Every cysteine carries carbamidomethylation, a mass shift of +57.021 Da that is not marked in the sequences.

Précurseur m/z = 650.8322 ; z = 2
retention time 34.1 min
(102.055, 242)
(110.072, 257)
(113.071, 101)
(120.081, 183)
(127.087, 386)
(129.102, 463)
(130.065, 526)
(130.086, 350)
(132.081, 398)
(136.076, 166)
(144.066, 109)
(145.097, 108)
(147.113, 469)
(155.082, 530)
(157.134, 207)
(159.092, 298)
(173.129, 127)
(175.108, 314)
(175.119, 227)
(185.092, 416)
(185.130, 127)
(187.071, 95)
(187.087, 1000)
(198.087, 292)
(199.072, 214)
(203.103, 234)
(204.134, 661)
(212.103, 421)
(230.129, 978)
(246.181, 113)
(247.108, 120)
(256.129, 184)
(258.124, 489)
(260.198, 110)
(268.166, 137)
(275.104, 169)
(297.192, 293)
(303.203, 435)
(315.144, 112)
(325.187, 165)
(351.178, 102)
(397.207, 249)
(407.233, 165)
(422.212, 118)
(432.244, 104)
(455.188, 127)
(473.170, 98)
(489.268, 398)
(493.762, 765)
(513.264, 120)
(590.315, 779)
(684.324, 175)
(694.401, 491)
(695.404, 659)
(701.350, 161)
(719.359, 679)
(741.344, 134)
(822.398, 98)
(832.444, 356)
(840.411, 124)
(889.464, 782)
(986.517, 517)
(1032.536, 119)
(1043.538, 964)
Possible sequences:
* AWGPGLETGQ[Deamidated]VGK 0.99
PTMs: deamidation on Q10
Elemental formula: C58H89N15O19
Matched intensity: 60%
Bond coverage: 11 of 12
From protein: Filamin-C (FLNC, Q14315)
Species: Homo sapiens
Observed mass: 1299.650 Da
Order taken from the database: A1-W2
Ion assignments:
mz,ion
102.055,immonium E
127.087,int. GP-CO
129.102,y(1)-H2O
130.086,y(1)-NH3
147.113,y(1)
155.082,int. GP
159.092,immonium W
187.071,int. GQ[Deamidated]
204.134,y(2)
212.103,int. GPG
230.129,a(2)
258.124,b(2)
268.166,int. PGL
303.203,y(3)
315.144,b(3)
325.187,int. GPGL
351.178,y(7)-H2O(2+)
397.207,int. PGLE
432.244,y(4)
489.268,y(5)
493.762,y(10)(2+)
513.264,y(11)-H2O(2+)
590.315,y(6)
701.350,y(7)-H2O
719.359,y(7)
832.444,y(8)
889.464,y(9)
986.517,y(10)
1043.538,y(11)

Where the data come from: The sample was obtained from Homo sapiens. The sample: clinical group: histologically normal; time: adult; material: esophagus; extract: basic reversed-phase peptide fractionation; method: basic reversed-phase fractionation, LTQ Orbitrap Velos; fraction: 04. The proteins underwent trypsin digestion. Fragmentation | HCD.